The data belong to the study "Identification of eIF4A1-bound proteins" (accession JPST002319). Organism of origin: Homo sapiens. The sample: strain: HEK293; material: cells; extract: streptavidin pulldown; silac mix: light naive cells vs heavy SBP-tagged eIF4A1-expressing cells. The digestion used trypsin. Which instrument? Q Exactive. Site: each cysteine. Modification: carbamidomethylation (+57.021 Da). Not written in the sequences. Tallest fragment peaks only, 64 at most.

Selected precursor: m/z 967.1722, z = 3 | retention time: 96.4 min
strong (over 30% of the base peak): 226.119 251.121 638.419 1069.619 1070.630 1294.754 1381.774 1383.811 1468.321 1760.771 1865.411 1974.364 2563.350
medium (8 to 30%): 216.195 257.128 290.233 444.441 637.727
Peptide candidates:
#1 MFDK(+8.01)QQANTIFWSPQGQFVVLAGLR(+10.01) 60%
Precursor neutral mass: 2898.495 Da
Peaks accounted for: 1294.754 -> y12 | 1070.630 -> y10+i | 1381.774 -> y13 | 1069.619 -> y10 | 638.419 -> y6 | 251.121 -> a2